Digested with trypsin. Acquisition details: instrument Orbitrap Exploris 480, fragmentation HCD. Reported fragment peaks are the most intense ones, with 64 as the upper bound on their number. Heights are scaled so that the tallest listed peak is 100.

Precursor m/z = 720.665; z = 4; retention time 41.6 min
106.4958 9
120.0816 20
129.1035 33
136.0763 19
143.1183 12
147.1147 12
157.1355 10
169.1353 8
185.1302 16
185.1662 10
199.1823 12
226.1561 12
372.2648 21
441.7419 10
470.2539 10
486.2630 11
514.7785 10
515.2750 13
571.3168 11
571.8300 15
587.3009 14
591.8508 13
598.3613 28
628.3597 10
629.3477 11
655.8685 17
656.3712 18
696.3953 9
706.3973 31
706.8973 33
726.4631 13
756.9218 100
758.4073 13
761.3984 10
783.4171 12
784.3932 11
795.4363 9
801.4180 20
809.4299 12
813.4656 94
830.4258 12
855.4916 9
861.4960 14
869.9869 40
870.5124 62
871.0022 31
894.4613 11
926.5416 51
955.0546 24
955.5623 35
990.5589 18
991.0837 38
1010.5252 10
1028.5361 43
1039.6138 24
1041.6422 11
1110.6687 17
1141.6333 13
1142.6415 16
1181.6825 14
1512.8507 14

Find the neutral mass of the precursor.
Neutral mass: 2878.631 Da; formula: (m/z − 1.00728) × 4.

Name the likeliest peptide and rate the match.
{"IALQNSSSVAGLLLTTEAAIAEKPEPKK": "99%"}

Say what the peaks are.
129.10 (y(1)-H2O); 147.11 (y(1)); 157.14 (a(2)); 185.13 (b(2)); 226.16 (KP internal); 372.26 (y(3)); 598.36 (y(5)); 655.87 (y(12)++); 656.37 (y(12)++ 13C); 706.40 (y(13)++); 706.90 (y(13)++ 13C); 726.46 (y(6)); 756.92 (y(14)++); 783.42 (b(8)-H2O); 784.39 (b(8)-NH3); 801.42 (b(8)); 813.47 (y(15)++); 855.49 (y(7)); 861.50 (y(16)-NH3++); 869.99 (y(16)++); 926.54 (y(8)); 955.05 (y(18)++); 955.56 (y(18)++ 13C); 990.56 (y(19)++); 1010.53 (b(11)-H2O); 1028.54 (b(11)); 1039.61 (y(9)); 1110.67 (y(10)); 1141.63 (b(12)); 1142.64 (b(12) 13C); 1181.68 (y(11)); 1512.85 (y(14))

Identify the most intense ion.
m/z 756.9218 is y(14)++: the last 14 residues (TTEAAIAEKPEPKK), charge 2+.

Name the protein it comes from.
Chaperonin GroEL (groL, A0A4V0YRB5, Solidesulfovibrio carbinolicus), residues 502 to 529.

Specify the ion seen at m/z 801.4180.
Ion: b(8). m/z: 801.4180. Corresponds to the first 8 residues (IALQNSSS), charge 1+.